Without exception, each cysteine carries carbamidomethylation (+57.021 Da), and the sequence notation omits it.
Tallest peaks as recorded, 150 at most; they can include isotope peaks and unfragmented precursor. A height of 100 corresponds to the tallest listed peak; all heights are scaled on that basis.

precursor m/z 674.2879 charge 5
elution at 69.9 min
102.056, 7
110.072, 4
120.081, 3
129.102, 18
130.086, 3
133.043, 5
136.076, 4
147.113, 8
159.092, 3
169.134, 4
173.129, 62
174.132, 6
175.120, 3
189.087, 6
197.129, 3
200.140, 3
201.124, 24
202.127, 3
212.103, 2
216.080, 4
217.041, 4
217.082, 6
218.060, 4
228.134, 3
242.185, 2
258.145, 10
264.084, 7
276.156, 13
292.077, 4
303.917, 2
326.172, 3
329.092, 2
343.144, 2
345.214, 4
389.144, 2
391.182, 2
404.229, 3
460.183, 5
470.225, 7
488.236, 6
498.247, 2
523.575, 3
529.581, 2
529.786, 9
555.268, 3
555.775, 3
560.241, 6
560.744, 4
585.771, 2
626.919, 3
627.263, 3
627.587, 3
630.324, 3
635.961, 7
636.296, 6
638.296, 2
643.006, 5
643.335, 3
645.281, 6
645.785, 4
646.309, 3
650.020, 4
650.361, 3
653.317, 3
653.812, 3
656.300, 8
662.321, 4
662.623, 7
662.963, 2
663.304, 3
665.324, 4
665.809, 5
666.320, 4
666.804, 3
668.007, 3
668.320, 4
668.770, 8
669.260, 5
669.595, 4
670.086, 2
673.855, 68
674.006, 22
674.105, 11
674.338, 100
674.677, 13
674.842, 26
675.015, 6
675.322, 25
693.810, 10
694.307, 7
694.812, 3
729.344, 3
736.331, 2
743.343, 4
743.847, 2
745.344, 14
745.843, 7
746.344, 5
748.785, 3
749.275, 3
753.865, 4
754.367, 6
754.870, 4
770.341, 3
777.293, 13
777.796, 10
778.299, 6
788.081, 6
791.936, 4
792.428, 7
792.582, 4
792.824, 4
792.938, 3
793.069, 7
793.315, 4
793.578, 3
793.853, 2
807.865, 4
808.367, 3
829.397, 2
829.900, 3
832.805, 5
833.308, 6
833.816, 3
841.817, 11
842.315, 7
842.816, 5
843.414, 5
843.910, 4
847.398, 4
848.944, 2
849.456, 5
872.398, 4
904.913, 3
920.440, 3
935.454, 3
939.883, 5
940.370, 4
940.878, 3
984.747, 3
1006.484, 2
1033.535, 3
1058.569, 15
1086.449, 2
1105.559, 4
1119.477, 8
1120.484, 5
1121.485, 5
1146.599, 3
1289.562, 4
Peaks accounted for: 147.113 y1+ | 276.156 y2+ | 391.182 y3+ | 770.341 y6+ | 1119.477 y9+ | 560.241 y9++ | 668.770 y11++ | 748.785 y12++ | 777.293 y13++ | 841.817 y14++ | 939.883 y16++ | 626.919 y16+++ | 201.124 b2+ | 1086.449 b10+ | 745.344 b14++ | 529.581 b15+++ | 843.414 b16++ | 129.102 y1-H2O+ | 130.086 y1-NH3+ | 258.145 y2-H2O+ | 832.805 y14-H2O++ | 833.308 y14-NH3++ | 736.331 b14-H2O++ | 173.129 a2+ | 326.172 int(PVE) | 404.229 int(KGFA) | 102.056 imm E | 110.072 imm H | 120.081 imm F | 133.043 imm C(cam) | 174.132 a2+ iso1 | 202.127 b2+ iso1 | 560.744 y9++ iso1 | 745.843 b14++ iso1 | 746.344 b14++ iso2 | 777.796 y13++ iso1 | 778.299 y13++ iso2 | 833.816 y14-NH3++ iso1 | 842.315 y14++ iso1 | 842.816 y14++ iso2 | 843.910 b16++ iso1 | 1120.484 y9+ iso1 | 1121.485 y9+ iso2
Shortlist:
* SLSEGDSHCLKGFAPVEGCGCPDHTFMDEK	0.90
Molecular formula: C140H211N39O50S4 | Theoretical neutral mass: 3366.4050 Da | Intensity explained: 33% | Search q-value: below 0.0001 | Protein: Mucin-2 (Muc2, Q80Z19) | Taxon: Mus musculus | Residues whose order the peaks leave open: S1-L2, S3-L10, K11-A14, G20-C21, P22-H24, T25-M27

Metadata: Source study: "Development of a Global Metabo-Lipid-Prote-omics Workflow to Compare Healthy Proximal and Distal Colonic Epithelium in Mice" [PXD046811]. Source organism: Mus musculus. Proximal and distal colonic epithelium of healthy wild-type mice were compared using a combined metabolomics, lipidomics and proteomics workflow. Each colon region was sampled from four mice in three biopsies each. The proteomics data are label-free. Sample details: genotype: wild type; health: healthy. The digesting enzyme was trypsin. The spectra come from Q Exactive HF-X, and fragmentation was by HCD.